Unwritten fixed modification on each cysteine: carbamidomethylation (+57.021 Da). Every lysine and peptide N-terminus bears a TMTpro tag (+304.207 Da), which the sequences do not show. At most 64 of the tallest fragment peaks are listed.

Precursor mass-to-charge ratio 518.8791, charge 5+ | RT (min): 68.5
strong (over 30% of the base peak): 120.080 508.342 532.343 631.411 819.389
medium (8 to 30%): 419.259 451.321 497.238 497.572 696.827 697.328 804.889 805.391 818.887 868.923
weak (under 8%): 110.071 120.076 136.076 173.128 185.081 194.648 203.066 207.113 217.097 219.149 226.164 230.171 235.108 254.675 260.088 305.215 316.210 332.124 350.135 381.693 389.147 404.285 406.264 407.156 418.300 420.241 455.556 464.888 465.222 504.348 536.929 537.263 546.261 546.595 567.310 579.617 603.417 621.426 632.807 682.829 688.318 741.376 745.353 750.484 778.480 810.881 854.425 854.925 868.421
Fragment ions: imm. H = 110.071, imm. F = 120.080, internal DS = 203.066, internal FS-CO = 207.113, internal FS-H2O = 217.097, y1++ = 226.164, internal FS = 235.108, y2++ = 254.675, cleaved tag = 305.215, y5-H2O++ = 419.259, y1 = 451.321, b9+++ = 464.888, b9+++ iso1 = 465.222, b6++ = 497.238, y2 = 508.342, b11+++ = 546.261, b11+++ iso1 = 546.595, b2 = 567.310, y3-H2O = 603.417, y3 = 621.426, b9-NH3++ = 688.318, b9++ = 696.827, b9++ iso1 = 697.328, b4 = 741.376, b10++ = 745.353, b11++ = 818.887, b11++ iso1 = 819.389, b12++ = 868.421, b12++ iso1 = 868.923
Proposed peptides:
* FDSSHDRNEPFVFSLGK - 99%
PTMs: only the fixed ones | Calculated monoisotopic mass: 2589.3473 Da | Mass error: +4.6 ppm | Backbone bonds with an ion: 10 of 16 | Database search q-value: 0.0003 | From protein: Peptidyl-prolyl cis-trans isomerase FKBP5 (FKBP5, Q13451) | Organism: Homo sapiens | Measured neutral mass: 2589.359 Da

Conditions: Material from Homo sapiens was analysed. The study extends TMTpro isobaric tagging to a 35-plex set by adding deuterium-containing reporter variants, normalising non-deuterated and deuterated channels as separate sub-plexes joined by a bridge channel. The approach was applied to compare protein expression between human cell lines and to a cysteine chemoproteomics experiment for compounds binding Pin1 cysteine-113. Enzymatic digestion was performed using trypsin. Fragment ions were generated by HCD.